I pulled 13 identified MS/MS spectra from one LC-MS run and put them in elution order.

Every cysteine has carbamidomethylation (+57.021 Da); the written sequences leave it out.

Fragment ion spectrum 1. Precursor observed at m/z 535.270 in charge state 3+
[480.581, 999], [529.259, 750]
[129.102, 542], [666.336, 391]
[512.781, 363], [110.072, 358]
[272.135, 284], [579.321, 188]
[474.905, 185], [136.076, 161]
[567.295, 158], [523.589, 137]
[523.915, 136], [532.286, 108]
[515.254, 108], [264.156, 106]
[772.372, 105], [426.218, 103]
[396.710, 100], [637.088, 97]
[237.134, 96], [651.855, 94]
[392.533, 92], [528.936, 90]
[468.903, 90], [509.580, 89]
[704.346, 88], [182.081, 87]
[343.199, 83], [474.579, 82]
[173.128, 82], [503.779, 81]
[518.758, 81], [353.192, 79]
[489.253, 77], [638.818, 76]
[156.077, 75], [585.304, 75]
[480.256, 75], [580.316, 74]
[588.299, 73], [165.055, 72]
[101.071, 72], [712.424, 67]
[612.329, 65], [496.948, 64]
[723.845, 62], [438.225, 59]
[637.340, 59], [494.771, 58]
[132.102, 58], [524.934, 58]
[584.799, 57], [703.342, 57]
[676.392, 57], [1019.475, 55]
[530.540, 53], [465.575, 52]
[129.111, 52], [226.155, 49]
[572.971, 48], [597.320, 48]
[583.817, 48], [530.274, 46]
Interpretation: RDVRGPSMHRTQY picked at isotope +1 (confident)
Formula: C66H107N25O20S; Bond coverage: 7 of 12; Neutral mass: 1602.788 Da (M+1 peak)
Labelled peaks: 101.071 is imm Q; 110.072 is imm H; 129.111 is a1; 136.076 is imm Y; 182.081 is y1; 264.156 is b4++; 272.135 is b2; 353.192 is b3-H2O; 518.758 is b9++; 528.936 is prec-H2O+++; 529.259 is prec-NH3+++; 567.295 is y4; 588.299 is b10-NH3++; 638.818 is b11-NH3++; 666.336 is y11++; 704.346 is y5; 723.845 is y12++; 1019.475 is y8

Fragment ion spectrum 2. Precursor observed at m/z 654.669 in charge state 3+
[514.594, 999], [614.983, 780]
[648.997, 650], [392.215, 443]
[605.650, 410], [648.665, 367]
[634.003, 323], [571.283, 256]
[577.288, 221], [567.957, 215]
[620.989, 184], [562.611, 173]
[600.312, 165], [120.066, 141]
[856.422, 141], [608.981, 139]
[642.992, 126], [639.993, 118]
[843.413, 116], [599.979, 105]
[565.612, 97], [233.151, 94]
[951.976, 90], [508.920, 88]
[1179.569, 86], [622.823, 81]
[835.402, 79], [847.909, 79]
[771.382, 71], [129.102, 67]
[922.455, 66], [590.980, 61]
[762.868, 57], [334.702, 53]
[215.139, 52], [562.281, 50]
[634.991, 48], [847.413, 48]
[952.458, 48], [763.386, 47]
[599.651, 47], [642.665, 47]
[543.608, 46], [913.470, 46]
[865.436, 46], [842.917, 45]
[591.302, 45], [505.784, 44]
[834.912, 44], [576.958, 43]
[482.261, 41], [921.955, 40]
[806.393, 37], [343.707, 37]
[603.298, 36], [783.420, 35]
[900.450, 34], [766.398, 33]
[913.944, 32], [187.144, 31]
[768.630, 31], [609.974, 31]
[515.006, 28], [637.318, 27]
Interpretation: RNQIRDARKACGDSTLT (fairly confident)
Formula: C77H136N30O28S; Bond coverage: 6 of 16; Neutral mass: 1960.985 Da; Termini: one end was not made by the enzyme
Labelled peaks: 120.066 is y1; 215.139 is y2-H2O; 233.151 is y2; 334.702 is b5++; 392.215 is b6++; 505.784 is b8++; 648.665 is prec-H2O+++; 648.997 is prec-NH3+++; 762.868 is b13-NH3++; 766.398 is b6-NH3; 771.382 is b13++; 783.420 is b6; 806.393 is b14-NH3++; 856.422 is b15-H2O++; 865.436 is b15++; 913.470 is b16-NH3++; 921.955 is b16++; 922.455 is b16++ isotope; 952.458 is y9; 1179.569 is y11

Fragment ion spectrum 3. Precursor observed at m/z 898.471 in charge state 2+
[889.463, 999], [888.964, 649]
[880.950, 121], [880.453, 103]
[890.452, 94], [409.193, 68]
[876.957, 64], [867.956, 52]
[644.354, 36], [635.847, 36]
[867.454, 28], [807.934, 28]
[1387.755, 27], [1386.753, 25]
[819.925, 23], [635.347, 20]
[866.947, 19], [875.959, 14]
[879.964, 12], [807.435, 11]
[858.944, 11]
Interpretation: RHDGRLVARPEPATGY picked at isotope +1 (fairly confident)
Formula: C77H123N27O23; Bond coverage: 5 of 15; Neutral mass: 1794.927 Da (M+1 peak)
Labelled peaks: 409.193 is b3; 635.347 is b11-H2O++; 635.847 is b11-NH3++; 644.354 is b11++; 807.435 is b15++; 807.934 is b15++ isotope; 819.925 is y15++; 888.964 is prec-H2O++; 889.463 is prec-NH3++; 890.452 is y8; 1386.753 is y13; 1387.755 is y13 isotope

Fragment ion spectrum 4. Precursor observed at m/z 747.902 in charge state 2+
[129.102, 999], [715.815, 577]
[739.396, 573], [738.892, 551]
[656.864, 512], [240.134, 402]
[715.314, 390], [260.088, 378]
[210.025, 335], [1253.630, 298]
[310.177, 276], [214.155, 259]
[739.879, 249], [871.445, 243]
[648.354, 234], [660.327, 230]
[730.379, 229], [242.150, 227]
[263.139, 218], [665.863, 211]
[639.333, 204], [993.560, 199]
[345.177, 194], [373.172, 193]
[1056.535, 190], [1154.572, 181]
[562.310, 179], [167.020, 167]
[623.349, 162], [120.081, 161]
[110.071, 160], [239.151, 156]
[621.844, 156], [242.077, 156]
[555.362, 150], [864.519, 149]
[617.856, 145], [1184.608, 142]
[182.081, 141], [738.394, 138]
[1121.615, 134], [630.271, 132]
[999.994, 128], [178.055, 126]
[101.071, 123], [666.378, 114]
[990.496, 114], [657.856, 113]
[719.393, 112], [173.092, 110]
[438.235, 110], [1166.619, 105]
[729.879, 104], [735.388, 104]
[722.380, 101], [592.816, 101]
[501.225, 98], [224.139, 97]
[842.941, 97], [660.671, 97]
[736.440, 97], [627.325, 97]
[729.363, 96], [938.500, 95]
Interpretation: GSDLQEKLGKQKY picked at isotope +1 (confident)
Formula: C65H108N18O22; Bond coverage: 9 of 12; Neutral mass: 1493.789 Da (M+1 peak)
Labelled peaks: 101.071 is imm Q; 182.081 is y1; 242.077 is b3-H2O; 260.088 is b3; 310.177 is y2; 345.177 is a4; 373.172 is b4; 438.235 is y3; 501.225 is b5; 592.816 is b11++; 617.856 is y10++; 623.349 is y5; 630.271 is b6; 648.354 is b12-NH3++; 656.864 is b12++; 666.378 is y11-H2O++; 736.440 is y6; 738.394 is prec-H2O++; 738.892 is prec-NH3++; 739.396 is prec-NH3++ isotope; 864.519 is y7; 871.445 is b8; 993.560 is y8; 1121.615 is y9; 1166.619 is b11-H2O; 1184.608 is b11

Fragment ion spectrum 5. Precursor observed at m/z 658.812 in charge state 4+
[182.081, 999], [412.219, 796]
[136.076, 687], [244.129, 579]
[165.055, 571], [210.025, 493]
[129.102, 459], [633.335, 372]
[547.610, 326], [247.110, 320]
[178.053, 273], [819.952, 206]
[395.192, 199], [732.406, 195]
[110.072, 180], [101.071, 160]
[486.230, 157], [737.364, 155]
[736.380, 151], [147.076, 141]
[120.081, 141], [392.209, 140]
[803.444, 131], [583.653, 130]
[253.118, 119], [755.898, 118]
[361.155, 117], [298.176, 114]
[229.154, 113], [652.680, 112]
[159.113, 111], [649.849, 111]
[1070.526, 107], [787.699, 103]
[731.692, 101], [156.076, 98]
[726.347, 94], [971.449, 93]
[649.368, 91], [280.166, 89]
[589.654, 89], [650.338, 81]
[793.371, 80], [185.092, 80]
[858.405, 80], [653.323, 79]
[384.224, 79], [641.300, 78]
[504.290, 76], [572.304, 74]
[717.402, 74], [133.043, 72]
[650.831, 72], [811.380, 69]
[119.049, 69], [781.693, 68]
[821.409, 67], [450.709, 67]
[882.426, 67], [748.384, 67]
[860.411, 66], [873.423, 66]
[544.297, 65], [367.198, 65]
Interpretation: RYLAEVACGDDRKQTIDNSQGAY picked at isotope +2 (fairly confident)
Formula: C109H172N34O40S; Bond coverage: 8 of 22; Neutral mass: 2631.219 Da (M+2 peak)
Labelled peaks: 101.071 is imm Q; 133.043 is imm C(cam); 136.076 is imm Y; 182.081 is y1; 253.118 is y2; 504.290 is b4; 633.335 is b5; 731.692 is b19+++; 732.406 is b6; 793.371 is b21+++; 803.444 is b7; 873.423 is b15-H2O++; 882.426 is b15++

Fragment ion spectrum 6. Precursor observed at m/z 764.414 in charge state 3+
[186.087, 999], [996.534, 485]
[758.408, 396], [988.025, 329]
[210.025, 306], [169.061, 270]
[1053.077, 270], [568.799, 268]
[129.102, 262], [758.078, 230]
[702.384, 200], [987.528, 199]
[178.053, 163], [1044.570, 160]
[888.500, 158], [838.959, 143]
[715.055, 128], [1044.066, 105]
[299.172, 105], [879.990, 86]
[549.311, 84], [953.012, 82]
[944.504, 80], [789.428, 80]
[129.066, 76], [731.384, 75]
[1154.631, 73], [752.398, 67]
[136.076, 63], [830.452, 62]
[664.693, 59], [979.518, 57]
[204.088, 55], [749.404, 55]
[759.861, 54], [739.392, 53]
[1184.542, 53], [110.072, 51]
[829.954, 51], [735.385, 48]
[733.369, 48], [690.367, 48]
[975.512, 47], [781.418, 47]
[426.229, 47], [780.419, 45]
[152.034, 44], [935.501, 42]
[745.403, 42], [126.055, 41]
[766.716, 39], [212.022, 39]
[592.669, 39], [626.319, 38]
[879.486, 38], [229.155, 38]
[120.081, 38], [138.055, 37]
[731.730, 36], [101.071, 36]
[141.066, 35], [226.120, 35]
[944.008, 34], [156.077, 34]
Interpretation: GQISEVVVVKDRETQRSRGF picked at isotope +1 (confident)
Formula: C97H164N32O32; Bond coverage: 10 of 19; Neutral mass: 2290.220 Da (M+1 peak)
Labelled peaks: 101.071 is imm Q; 120.081 is imm F; 169.061 is b2-NH3; 186.087 is b2; 299.172 is b3; 426.229 is y7++; 568.799 is y9++; 626.319 is y10++; 664.693 is y17+++; 690.367 is y11++; 702.384 is y18+++; 731.384 is y12-NH3++; 733.369 is y6-NH3; 758.078 is prec-H2O+++; 758.408 is prec-NH3+++; 780.419 is y13-H2O++; 789.428 is y13++; 829.954 is y14-H2O++; 830.452 is y14-NH3++; 838.959 is y14++; 879.486 is y15-H2O++; 879.990 is y15-NH3++; 888.500 is y15++; 944.008 is y16-H2O++; 944.504 is y16-NH3++; 953.012 is y16++; 987.528 is y17-H2O++; 988.025 is y17-NH3++; 996.534 is y17++; 1044.066 is y18-H2O++; 1044.570 is y18-NH3++; 1053.077 is y18++; 1154.631 is b11

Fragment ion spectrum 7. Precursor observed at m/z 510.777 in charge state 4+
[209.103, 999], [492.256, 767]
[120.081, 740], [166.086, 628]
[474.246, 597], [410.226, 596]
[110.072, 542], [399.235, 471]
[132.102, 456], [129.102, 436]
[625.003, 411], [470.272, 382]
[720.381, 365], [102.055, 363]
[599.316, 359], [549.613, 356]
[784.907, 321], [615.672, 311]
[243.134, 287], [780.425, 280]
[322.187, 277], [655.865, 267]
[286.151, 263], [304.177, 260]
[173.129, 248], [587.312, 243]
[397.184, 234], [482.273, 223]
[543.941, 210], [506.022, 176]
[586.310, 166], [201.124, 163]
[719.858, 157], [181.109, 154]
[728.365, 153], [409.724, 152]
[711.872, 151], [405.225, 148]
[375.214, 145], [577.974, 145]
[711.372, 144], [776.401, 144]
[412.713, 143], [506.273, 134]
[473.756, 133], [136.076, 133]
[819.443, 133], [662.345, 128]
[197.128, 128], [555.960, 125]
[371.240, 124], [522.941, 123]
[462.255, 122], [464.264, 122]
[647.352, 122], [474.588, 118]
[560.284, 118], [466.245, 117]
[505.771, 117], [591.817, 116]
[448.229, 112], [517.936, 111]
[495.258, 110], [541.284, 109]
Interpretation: RFAPNHTKELEDKVIEL picked at isotope +1 (confident)
Formula: C91H147N25O28; Bond coverage: 10 of 16; Neutral mass: 2039.079 Da (M+1 peak)
Labelled peaks: 102.055 is imm E; 110.072 is imm H; 120.081 is imm F; 132.102 is y1; 243.134 is y2-H2O; 304.177 is b2; 375.214 is b3; 412.713 is b7++; 506.022 is prec-H2O++++; 506.273 is prec-NH3++++; 522.941 is b13+++; 541.284 is b9++; 555.960 is b14+++; 586.310 is b5; 587.312 is b5 isotope; 662.345 is b11++; 719.858 is b12++

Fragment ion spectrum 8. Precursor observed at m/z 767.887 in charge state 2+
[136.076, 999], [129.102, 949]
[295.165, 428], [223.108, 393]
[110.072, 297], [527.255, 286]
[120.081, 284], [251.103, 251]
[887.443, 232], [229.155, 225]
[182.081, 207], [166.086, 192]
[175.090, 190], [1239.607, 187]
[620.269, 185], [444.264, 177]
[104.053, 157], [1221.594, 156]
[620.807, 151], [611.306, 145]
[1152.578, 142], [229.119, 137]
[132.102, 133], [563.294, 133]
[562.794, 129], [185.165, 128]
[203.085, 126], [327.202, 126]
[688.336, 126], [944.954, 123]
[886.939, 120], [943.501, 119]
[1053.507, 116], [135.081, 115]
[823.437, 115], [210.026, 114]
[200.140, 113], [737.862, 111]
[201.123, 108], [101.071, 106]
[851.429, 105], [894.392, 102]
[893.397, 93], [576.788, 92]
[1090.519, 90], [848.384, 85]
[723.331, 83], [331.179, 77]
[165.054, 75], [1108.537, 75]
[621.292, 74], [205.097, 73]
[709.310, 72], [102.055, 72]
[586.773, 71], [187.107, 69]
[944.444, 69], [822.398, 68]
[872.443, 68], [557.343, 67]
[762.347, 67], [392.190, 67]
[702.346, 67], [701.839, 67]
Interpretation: MAKILEHDDVSYL picked at isotope +1 (confident)
Formula: C68H108N16O22S; Bond coverage: 10 of 12; Neutral mass: 1533.759 Da (M+1 peak)
Labelled peaks: 102.055 is imm E; 104.053 is imm M; 110.072 is imm H; 132.102 is y1; 136.076 is imm Y; 175.090 is a2; 203.085 is b2; 295.165 is y2; 331.179 is b3; 444.264 is b4; 527.255 is b9++; 557.343 is b5; 576.788 is b10++; 611.306 is b11-H2O++; 701.839 is b12++; 702.346 is b12++ isotope; 823.437 is b7; 848.384 is y7; 1053.507 is b9; 1090.519 is y9; 1152.578 is b10; 1221.594 is b11-H2O; 1239.607 is b11

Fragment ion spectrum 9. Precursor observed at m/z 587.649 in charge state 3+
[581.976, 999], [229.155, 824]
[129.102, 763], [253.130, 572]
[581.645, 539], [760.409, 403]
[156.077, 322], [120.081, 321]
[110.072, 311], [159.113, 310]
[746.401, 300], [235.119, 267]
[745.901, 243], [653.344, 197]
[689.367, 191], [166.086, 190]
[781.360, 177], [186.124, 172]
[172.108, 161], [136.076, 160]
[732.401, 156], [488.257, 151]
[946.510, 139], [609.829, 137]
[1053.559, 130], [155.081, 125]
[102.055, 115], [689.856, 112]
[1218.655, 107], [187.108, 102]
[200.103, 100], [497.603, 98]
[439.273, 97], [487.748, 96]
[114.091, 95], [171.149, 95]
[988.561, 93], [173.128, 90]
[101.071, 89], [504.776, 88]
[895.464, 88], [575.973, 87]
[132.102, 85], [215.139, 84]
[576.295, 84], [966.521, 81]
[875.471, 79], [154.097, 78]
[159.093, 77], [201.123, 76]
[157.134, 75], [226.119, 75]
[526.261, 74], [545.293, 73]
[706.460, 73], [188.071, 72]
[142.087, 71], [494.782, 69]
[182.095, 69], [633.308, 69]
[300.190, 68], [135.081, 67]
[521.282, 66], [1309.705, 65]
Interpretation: QAAGKSPEDLERLLPH (fairly confident)
Formula: C76H125N23O25; Bond coverage: 6 of 15; Neutral mass: 1759.925 Da; Termini: one end was not made by the enzyme
Labelled peaks: 101.071 is a1; 102.055 is imm E; 110.072 is imm H; 156.077 is y1; 172.108 is a2; 182.095 is b2-H2O; 186.124 is GK internal; 200.103 is b2; 235.119 is y2-H2O; 253.130 is y2; 497.603 is y13+++; 521.282 is y14+++; 526.261 is b6-NH3; 581.645 is prec-H2O+++; 581.976 is prec-NH3+++; 609.829 is y10++; 633.308 is b12-NH3++; 653.344 is y11++; 689.367 is b13-H2O++; 689.856 is b13-NH3++; 745.901 is y13++; 746.401 is b14-NH3++; 1218.655 is y10

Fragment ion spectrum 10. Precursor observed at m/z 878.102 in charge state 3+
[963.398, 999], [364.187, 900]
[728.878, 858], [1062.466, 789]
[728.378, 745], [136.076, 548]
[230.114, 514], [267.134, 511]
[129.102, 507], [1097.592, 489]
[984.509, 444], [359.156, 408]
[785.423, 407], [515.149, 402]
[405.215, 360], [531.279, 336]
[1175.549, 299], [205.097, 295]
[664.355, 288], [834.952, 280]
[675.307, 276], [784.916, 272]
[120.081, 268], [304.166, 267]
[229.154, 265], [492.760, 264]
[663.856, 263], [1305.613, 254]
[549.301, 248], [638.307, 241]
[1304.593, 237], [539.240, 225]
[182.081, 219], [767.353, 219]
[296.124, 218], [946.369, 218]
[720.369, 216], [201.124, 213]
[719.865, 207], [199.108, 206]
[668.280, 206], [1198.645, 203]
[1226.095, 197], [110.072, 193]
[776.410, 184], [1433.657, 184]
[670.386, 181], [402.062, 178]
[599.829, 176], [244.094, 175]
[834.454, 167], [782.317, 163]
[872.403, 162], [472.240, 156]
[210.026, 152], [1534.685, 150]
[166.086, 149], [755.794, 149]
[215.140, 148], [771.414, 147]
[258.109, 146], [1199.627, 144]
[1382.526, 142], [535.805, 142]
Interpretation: KKQLGDNEAITQEIVGCAHLENY picked at isotope +2 (confident)
Formula: C112H180N32O39S; Bond coverage: 12 of 22; Neutral mass: 2631.284 Da (M+2 peak)
Labelled peaks: 110.072 is imm H; 129.102 is b2++; 136.076 is imm Y; 182.081 is y1; 215.140 is IT internal; 230.114 is TQ internal; 244.094 is NE internal; 258.109 is QE internal; 296.124 is y2; 359.156 is TQE internal; 472.240 is ITQE internal; 492.760 is b9++; 549.301 is b10++; 599.829 is b11++; 663.856 is b12++; 664.355 is b12++ isotope; 670.386 is b6; 675.307 is y5; 719.865 is b13-NH3++; 720.369 is b13-NH3++ isotope; 728.378 is b13++; 728.878 is b13++ isotope; 767.353 is y13++; 776.410 is b14-NH3++; 784.916 is b14++; 785.423 is b14++ isotope; 834.454 is b15++; 834.952 is b15++ isotope; 946.369 is y8-NH3; 963.398 is y8; 984.509 is b9; 1062.466 is y9; 1097.592 is b10; 1175.549 is y10; 1198.645 is b11; 1304.593 is y11

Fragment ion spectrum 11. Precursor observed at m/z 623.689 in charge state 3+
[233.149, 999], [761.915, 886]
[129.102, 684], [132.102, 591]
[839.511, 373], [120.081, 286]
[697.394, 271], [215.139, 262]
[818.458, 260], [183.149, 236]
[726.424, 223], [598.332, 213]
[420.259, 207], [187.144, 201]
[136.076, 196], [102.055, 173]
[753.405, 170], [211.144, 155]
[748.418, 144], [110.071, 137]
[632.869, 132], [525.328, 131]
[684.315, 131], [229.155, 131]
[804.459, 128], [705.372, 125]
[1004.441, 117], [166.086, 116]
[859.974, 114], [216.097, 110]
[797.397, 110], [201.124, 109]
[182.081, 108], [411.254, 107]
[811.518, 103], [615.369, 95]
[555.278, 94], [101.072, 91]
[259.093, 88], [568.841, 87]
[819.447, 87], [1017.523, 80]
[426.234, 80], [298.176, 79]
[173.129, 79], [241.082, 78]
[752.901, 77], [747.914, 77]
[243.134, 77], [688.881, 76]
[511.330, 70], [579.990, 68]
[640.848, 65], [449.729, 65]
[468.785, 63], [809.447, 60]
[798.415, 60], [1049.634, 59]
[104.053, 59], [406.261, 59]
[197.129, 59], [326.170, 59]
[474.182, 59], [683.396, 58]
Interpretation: RIAAGEKIPLSQEEITL picked at isotope +1 (confident)
Formula: C82H142N22O27; Bond coverage: 11 of 16; Neutral mass: 1868.045 Da (M+1 peak)
Labelled peaks: 101.072 is imm Q; 102.055 is imm E; 132.102 is y1; 173.129 is LS-CO internal; 183.149 is IP-CO internal; 201.124 is LS internal; 211.144 is IP internal; 215.139 is y2-H2O; 216.097 is SQ internal; 233.149 is y2; 241.082 is EE-H2O internal; 243.134 is EI internal; 259.093 is EE internal; 298.176 is PLS internal; 411.254 is b8-H2O++; 420.259 is b8++; 426.234 is PLSQ internal; 468.785 is b9++; 474.182 is SQEE internal; 525.328 is b10++; 555.278 is PLSQE internal; 568.841 is b11++; 598.332 is b6; 632.869 is b12++; 688.881 is b13-NH3++; 697.394 is b13++; 726.424 is b7; 753.405 is b14-NH3++; 761.915 is b14++; 809.447 is b15-H2O++; 811.518 is a8; 818.458 is b15++; 839.511 is b8; 859.974 is b16-H2O++

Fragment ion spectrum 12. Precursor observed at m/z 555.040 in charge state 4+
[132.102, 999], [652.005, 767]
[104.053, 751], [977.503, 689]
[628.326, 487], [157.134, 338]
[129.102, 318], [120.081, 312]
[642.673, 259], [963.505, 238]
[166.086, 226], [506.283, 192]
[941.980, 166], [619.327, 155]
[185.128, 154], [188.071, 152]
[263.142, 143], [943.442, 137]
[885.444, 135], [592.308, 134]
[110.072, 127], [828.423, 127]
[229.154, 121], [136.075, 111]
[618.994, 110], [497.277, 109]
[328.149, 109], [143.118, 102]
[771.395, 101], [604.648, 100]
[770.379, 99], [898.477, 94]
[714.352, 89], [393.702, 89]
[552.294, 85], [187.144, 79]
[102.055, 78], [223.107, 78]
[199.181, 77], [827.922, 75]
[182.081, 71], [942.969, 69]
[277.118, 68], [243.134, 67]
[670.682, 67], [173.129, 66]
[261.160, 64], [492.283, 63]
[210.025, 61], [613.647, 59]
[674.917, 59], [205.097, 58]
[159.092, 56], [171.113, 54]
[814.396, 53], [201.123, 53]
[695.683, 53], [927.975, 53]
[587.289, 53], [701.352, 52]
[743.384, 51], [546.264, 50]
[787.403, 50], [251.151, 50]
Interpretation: ALDERGQKLGDLEERTAAML picked at isotope +1 (fairly confident)
Formula: C92H158N28O33S; Bond coverage: 9 of 19; Neutral mass: 2216.131 Da (M+1 peak)
Labelled peaks: 102.055 is imm E; 104.053 is imm M; 132.102 is y1; 143.118 is LG-CO internal; 157.134 is a2; 171.113 is LG internal; 185.128 is b2; 243.134 is LE internal; 263.142 is y2; 497.277 is b9-H2O++; 506.283 is b9++; 592.308 is b11++; 604.648 is b16+++; 628.326 is b17+++; 652.005 is b18+++; 695.683 is b19+++; 770.379 is b7; 898.477 is b8; 941.980 is b17++; 977.503 is b18++

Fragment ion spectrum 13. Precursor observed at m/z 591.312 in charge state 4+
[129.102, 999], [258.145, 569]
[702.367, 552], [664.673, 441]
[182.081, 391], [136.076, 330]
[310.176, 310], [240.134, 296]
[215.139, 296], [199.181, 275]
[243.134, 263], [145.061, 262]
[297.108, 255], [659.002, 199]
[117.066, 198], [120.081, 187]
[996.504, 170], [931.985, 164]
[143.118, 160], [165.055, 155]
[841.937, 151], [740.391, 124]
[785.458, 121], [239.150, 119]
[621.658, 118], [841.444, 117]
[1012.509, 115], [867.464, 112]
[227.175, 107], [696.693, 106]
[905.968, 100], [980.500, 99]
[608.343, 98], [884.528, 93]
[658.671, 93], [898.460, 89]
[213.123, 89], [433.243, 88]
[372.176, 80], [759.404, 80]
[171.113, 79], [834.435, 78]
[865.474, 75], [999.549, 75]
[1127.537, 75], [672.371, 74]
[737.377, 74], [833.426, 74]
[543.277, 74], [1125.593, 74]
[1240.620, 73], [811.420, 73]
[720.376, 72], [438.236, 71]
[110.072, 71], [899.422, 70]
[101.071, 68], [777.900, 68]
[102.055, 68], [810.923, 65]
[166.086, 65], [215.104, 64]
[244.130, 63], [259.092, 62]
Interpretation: SGLLEELARN(deam)GQIDKEAVQKY (fairly confident)
Formula: C102H168N28O36; Bond coverage: 13 of 20; Neutral mass: 2361.219 Da
Labelled peaks: 101.071 is imm Q; 102.055 is imm E; 117.066 is a2; 136.076 is imm Y; 143.118 is GL-CO internal; 145.061 is b2; 171.113 is GL internal; 182.081 is y1; 199.181 is LL-CO internal; 215.139 is LE-CO internal; 227.175 is LL internal; 240.134 is b3-H2O; 243.134 is LE internal; 244.130 is DK internal; 258.145 is b3; 259.092 is EE internal; 310.176 is y2; 372.176 is LEE internal; 433.243 is y7++; 438.236 is y3; 608.343 is y5; 621.658 is y16+++; 664.673 is y17+++; 702.367 is y18+++; 737.377 is y6; 810.923 is y14++; 811.420 is y14++ isotope; 865.474 is y7; 867.464 is y15++; 931.985 is y16++; 980.500 is y8; 996.504 is y17++

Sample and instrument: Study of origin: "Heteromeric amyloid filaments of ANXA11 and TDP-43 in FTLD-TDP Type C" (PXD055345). The sample was sourced from Homo sapiens. Sample details: material: prefrontal cortex, sarkosyl-insoluble filament extract; clinical group: FTLD-TDP type C; extract: sarkosyl-insoluble, chymotrypsin digest; fraction: 3. Proteolysis: chymotrypsin. Setup: Q Exactive Plus, HCD.